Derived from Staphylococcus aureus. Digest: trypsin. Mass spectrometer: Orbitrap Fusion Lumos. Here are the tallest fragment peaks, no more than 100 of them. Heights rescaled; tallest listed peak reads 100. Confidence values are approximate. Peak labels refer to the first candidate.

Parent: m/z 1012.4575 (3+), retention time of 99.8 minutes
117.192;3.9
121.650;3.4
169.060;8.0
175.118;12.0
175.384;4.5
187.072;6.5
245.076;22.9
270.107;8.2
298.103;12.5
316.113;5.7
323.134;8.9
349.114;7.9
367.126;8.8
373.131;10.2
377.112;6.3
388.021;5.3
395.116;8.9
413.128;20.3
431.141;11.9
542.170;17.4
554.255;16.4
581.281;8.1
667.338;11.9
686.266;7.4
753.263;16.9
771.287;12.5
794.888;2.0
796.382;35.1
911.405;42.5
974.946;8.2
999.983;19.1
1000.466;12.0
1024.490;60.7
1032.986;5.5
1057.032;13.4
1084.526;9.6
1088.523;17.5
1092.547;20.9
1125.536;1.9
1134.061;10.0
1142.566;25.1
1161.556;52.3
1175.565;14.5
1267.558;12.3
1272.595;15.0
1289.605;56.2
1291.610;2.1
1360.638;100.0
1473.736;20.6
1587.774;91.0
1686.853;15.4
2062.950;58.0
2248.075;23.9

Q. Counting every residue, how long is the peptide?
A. Length: 26 residues.

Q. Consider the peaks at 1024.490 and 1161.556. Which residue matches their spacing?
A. The match is histidine (H): gap 137.066, residue mass 137.059.

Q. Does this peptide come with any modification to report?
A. Yes, the peptide has oxidation on M12.

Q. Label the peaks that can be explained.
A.
  175.118 y1 +R
  554.255 y4 +SYE
  667.338 y5 +L
  796.382 y6 +E
  911.405 y7 +D
  1024.490 y8 +L
  1161.556 y9 +H
  581.281 y9++
  1289.605 y10 +Q
  1360.638 y11 +A
  1473.736 y12 +L
  1587.774 y13 +N
  1686.853 y14 +V
  974.946 y16++ +DM(+15.99)
  2062.950 y17 +N
  1088.523 y18++ +I
  187.072 b2 +EG
  316.113 b3 +E
  431.141 b4 +D
  1272.595 y10-NH3
  169.060 b2-H2O
  298.103 b3-H2O
  413.128 b4-H2O
  542.170 b5-H2O
  771.287 b7-H2O
  245.076 internal ED
  377.112 internal NDM(+15.99)

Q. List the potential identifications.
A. EGEDEQTAINDM(+15.99)VNLAQHLDELSYER
Reliability: 99%
Other candidates: none found

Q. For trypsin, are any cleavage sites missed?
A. None present.